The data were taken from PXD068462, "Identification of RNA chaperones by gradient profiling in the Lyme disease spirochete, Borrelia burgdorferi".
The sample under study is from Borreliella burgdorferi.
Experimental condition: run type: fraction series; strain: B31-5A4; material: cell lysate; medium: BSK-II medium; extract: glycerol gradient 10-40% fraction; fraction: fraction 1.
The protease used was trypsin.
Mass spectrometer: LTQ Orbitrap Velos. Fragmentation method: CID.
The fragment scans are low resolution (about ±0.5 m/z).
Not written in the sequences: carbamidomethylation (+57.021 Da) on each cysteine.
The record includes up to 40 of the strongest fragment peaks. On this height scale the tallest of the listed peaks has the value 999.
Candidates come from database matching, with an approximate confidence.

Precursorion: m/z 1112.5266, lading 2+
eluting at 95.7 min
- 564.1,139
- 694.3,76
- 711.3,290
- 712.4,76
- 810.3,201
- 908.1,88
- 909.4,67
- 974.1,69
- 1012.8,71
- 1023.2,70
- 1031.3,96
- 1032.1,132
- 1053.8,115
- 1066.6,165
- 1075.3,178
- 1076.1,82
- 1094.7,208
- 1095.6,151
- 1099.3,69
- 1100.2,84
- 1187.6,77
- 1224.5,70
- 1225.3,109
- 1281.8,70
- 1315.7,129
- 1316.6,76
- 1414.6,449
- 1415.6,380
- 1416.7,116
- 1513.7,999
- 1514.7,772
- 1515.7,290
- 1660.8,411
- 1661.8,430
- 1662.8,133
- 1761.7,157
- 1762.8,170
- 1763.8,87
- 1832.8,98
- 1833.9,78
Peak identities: [(564.1, "y6"), (711.3, "y7 +F"), (810.3, "y8 +V"), (909.4, "y9 +V"), (1315.7, "b12"), (1414.6, "b13 +V"), (1513.7, "b14 +V"), (1660.8, "b15 +F"), (1761.7, "b16 +T"), (1832.8, "b17 +A"), (974.1, "b18 2+ +N"), (1031.3, "b19 2+ +D"), (694.3, "y7-NH3"), (712.4, "y7 isotope"), (1316.6, "b12 isotope"), (1415.6, "b13 isotope"), (1514.7, "b14 isotope"), (1661.8, "b15 isotope"), (1762.8, "b16 isotope"), (1833.9, "b17 isotope")]
Interpretation: SLGISPFHEFAEVVFTANDSG
Conf.: 99%
Other possibilities: none close
Modifications: none | Elemental formula: C101H146N24O33 | Precursor mass error: -4.4 ppm | Cleavages seen: 8 of 20 | Source protein: Transthyretin (TTR, O46375) | Taxon: Bos taurus | Measured neutral mass: 2223.039 Da